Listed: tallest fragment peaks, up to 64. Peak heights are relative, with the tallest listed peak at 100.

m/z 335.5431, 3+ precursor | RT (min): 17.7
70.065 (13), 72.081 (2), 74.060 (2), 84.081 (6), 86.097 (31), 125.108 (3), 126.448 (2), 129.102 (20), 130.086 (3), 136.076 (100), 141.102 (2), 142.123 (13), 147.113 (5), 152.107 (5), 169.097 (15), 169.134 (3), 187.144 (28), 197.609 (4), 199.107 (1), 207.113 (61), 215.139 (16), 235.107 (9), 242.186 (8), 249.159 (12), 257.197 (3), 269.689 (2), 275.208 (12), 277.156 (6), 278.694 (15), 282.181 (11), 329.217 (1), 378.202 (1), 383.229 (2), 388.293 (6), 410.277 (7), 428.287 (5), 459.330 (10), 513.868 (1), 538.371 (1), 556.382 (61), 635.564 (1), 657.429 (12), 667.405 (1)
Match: AYLTPAIKK [0.99]
Modified residues: none; Chemical formula: C48H81N11O12; Calculated monoisotopic mass: 1003.6066 Da; Error: +0.8 ppm; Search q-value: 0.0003; Protein's organism: Sordaria macrospora; Stretches of unproven order: A1-Y2
Fragment matches:
immonium Y 136.076
y5 556.382
a2 207.113
immonium L/I 86.097
internal-LT-CO 187.144
y1-H2O 129.102
internal-LT 215.139
internal-PA 169.097
y5^2 278.694
immonium P 70.065
y6 657.429
internal-YL-CO 249.159
y2 275.208
internal-PAI 282.181
y4 459.330
b2 235.107
internal-IK 242.186
internal-PAIK 410.277
immonium K-NH3 84.081
y3 388.293
internal-YL 277.156
y1 147.113
y1-NH3 130.086
y2-H2O 257.197
y1^2 74.060
internal-LTPA 383.229
internal-PA-CO 141.102
y6^2 329.217
internal-TP 199.107
internal-YLT 378.202

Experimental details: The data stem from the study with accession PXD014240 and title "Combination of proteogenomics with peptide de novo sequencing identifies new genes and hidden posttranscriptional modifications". Sample source (organism): Sordaria macrospora. Proteins were cut into peptides with trypsin.